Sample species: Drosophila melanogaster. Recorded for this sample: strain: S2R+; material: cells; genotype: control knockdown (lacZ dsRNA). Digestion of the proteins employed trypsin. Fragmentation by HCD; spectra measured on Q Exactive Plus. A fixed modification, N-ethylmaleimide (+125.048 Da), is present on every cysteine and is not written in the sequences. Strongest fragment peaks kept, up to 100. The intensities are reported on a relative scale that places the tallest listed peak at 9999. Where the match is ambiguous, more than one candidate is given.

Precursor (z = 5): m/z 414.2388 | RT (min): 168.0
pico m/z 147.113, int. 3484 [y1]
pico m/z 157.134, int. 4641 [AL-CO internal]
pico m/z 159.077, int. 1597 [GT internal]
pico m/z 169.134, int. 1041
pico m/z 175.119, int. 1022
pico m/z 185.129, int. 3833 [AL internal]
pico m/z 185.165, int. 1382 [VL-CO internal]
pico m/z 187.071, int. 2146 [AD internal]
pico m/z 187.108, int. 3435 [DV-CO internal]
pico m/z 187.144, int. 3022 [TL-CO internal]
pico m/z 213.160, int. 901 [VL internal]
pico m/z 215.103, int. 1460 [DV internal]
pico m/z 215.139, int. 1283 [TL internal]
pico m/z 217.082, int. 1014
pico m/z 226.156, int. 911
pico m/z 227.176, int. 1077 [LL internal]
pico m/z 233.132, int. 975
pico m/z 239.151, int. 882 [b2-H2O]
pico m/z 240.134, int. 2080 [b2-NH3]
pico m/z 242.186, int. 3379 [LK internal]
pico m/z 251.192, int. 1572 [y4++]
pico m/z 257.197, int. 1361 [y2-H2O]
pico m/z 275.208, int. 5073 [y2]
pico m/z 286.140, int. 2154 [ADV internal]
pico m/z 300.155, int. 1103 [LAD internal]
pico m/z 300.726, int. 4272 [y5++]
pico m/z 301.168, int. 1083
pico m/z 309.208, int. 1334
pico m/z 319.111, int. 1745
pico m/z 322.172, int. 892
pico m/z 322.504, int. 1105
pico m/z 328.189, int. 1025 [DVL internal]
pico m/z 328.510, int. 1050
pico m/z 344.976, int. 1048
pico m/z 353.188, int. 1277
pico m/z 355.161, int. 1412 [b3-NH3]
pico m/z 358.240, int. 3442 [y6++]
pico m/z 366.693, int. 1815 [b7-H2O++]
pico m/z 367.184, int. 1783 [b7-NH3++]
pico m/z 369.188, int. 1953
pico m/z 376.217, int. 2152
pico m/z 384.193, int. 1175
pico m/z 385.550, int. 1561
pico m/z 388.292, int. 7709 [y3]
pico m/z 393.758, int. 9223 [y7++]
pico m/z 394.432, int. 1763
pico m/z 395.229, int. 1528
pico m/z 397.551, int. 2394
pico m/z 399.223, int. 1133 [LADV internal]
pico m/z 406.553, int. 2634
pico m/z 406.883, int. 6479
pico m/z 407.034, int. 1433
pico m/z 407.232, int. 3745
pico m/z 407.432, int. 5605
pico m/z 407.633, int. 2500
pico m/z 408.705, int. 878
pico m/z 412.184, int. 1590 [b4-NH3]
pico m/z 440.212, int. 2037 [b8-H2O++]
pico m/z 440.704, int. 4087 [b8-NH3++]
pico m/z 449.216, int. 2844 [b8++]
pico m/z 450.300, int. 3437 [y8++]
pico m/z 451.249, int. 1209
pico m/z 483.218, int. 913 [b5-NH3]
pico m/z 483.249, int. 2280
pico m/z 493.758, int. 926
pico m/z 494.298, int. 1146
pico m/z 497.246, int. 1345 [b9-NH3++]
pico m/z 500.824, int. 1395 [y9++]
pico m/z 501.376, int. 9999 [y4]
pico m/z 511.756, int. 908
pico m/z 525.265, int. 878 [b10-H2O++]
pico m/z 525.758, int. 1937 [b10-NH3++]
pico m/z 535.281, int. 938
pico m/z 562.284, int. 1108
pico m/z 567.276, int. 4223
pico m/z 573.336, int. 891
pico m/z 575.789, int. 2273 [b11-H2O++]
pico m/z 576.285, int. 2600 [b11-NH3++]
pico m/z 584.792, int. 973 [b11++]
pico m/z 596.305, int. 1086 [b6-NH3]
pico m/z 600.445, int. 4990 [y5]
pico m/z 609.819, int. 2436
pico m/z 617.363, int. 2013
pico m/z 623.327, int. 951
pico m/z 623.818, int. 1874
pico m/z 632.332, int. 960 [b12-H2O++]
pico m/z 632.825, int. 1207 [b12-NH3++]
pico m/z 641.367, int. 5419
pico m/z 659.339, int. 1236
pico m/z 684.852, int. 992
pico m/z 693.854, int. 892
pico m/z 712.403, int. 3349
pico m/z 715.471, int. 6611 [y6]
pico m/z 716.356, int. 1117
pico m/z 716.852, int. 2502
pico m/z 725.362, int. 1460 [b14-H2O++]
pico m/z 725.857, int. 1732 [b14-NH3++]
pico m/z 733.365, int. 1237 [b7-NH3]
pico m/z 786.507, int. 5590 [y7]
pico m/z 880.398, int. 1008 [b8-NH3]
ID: QKDGALHM[Oxidation]IGTLADVLLKK
Probability: 99%
PTMs: oxidation on M8; Chemical formula: C91H159N25O27S; Precursor error: +0.9 ppm; Bond coverage: 10 of 18; Protein: GH01576p (msk, Q86NK4); Species: Drosophila melanogaster; Precursor neutral mass: 2066.158 Da